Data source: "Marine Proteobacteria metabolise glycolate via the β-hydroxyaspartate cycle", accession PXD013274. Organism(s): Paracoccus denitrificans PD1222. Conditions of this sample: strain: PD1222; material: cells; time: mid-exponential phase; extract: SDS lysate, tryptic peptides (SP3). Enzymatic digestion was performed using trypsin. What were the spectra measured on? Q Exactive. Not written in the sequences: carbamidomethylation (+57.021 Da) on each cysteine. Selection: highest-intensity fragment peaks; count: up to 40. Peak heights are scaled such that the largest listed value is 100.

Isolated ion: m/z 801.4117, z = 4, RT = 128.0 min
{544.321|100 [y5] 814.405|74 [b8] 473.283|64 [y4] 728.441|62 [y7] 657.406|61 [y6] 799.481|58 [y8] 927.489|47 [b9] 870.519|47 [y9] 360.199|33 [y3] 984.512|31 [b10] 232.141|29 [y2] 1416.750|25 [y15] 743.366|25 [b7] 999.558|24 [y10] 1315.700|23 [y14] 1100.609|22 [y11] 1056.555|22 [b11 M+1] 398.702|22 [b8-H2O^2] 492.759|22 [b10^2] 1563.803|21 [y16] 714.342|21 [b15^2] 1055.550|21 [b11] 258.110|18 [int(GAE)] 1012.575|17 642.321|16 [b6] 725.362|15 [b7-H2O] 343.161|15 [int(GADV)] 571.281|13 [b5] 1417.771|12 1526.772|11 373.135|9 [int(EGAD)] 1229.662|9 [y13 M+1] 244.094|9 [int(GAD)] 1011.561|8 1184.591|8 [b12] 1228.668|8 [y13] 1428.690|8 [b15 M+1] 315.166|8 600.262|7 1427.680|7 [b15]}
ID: AREDVATALGAEGADVIFTSGATEAAALALQGR
Confidence in the match: near certain
Mods: none | Calculated monoisotopic mass: 3201.6266 Da | Mass error: -2.8 ppm | Bond coverage: 23 of 32 | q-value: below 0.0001 | From protein: Cysteine desulfurase (Pden_3963, A1B935) | Position in protein: 49-81 | Neutral mass: 3201.618 Da | Stretches of unproven order: A1-V5, G13-D15, V16-I17, G21-A22, G32-R33